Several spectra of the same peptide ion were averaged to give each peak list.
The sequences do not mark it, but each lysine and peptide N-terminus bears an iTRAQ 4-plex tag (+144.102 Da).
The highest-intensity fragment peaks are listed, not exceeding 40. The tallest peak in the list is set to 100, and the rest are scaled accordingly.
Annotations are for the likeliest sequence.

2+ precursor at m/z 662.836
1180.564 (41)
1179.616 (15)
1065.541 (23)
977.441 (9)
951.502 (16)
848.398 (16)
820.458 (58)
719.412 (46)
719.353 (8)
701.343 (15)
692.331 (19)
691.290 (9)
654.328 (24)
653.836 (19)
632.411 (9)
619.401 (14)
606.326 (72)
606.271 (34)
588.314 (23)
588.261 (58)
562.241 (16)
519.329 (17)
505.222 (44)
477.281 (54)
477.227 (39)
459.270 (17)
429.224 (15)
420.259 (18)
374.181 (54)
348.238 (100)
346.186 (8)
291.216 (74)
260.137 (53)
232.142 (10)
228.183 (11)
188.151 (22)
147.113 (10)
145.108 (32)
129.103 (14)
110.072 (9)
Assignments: 291.216 [y1+], 348.238 [y2+], 477.281 [y3+], 606.326 [y4+], 719.412 [y5+], 820.458 [y6+], 951.502 [y7+], 1065.541 [y8+], 260.137 [b1+], 374.181 [b2+], 505.222 [b3+], 606.271 [b4+], 719.353 [b5+], 848.398 [b6+], 977.441 [b7+], 459.270 [y3-H2O+], 588.314 [y4-H2O+], 588.261 [b4-H2O+], 701.343 [b5-H2O+], 232.142 [a1+], 346.186 [a2+], 477.227 [a3+], 653.836 [prec-H2O++], 654.328 [prec-NH3++], 145.108 [cleaved tag]
Potential peptides:
1) DNMTIEEGK (very strong, 99%)
Matched intensity: 79%

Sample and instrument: Organism(s): Plasmodium falciparum. The peptide ions were fragmented by HCD.